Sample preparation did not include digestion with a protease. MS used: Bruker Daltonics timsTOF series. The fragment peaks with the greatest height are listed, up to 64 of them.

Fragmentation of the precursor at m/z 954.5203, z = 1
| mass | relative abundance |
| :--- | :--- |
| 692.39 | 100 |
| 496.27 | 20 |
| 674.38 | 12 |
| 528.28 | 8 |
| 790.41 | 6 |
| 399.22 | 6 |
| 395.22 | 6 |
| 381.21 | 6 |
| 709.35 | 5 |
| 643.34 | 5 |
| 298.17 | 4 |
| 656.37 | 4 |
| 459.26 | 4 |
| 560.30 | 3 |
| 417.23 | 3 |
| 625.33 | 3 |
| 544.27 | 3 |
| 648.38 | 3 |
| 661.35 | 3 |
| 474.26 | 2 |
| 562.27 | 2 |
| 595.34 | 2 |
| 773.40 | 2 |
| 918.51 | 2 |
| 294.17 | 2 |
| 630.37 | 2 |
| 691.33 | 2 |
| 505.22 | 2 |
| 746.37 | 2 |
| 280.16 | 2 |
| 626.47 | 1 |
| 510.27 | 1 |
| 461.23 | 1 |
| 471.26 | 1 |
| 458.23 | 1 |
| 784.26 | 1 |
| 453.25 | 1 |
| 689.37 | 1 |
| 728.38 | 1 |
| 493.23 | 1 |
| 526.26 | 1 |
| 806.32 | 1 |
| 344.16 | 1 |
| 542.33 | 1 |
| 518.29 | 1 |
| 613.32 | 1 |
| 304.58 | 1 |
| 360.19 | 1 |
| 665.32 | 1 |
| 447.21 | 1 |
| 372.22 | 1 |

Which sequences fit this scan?
YVPVTTFK
Assignment confidence: confident, 99%

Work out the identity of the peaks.
int(PVT-H2O) 280.16; int(PVT) 298.17; b3 360.19; y3 395.22; int(PVTT) 399.22; b4 459.26; y4 496.27; b5 560.30; y5 595.34; b6-H2O 643.34; b6 661.35; y6-H2O 674.38; y6 692.39; b7-H2O 790.41

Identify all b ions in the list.
b3, b4, b5 and b6.